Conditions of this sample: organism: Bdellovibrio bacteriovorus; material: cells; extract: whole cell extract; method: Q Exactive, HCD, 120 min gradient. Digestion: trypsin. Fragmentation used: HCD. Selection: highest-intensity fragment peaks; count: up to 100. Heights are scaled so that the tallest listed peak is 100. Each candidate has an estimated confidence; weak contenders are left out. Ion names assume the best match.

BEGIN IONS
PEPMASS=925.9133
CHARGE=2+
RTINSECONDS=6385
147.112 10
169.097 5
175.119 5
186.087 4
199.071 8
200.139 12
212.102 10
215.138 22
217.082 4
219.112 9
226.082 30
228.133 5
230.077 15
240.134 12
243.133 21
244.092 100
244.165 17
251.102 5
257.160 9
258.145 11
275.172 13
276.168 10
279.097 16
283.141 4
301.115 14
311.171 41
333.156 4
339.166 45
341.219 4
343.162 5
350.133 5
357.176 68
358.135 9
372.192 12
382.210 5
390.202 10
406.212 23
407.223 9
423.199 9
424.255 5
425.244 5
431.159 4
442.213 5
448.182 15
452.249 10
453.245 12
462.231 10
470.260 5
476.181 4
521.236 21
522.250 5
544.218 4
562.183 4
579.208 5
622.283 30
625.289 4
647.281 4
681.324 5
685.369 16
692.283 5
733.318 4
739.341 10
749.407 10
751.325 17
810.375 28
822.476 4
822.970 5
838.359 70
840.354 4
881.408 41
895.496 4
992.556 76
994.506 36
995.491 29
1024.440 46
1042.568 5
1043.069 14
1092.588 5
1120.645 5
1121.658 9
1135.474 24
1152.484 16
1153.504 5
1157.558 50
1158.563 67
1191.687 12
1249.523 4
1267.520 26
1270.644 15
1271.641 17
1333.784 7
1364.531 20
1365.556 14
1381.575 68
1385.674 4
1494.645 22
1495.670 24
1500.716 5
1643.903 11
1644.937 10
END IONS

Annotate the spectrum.
147.11 = y1; 199.07 = int. SE-H2O; 200.14 = int. NL-CO; 217.08 = int. SE; 226.08 = b2-H2O; 228.13 = int. NL; 230.08 = int. ND; 244.09 = b2; 257.16 = y2-H2O; 258.15 = y2-NH3; 275.17 = y2; 339.17 = b3-H2O; 341.22 = int. NLL; 343.16 = int. LND; 357.18 = b3; 358.14 = int. NDQ; 406.21 = y3; 452.25 = b4-H2O; 470.26 = b4; 476.18 = int. TDMQ; 521.24 = y4; 622.28 = y5; 681.32 = b6-H2O; 733.32 = y6-H2O; 751.33 = y6; 838.36 = y7; 1024.44 = y8; 1135.47 = y9-NH3; 1152.48 = y9; 1249.52 = y10-H2O; 1267.52 = y10; 1364.53 = y11-NH3; 1381.58 = y11; 1494.65 = y12

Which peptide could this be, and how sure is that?
* ENLLNDQWSETDMQK, near certain
Further peaks fit a co-eluting peptide: YDANNIYLAANYGETR [z=2] - 175.12 = y1; 276.17 = y2; 279.10 = b2; 350.13 = b3; 462.23 = y4; 625.29 = y5; 810.38 = y7; 881.41 = y8; 1157.56 = y10; 1270.64 = y11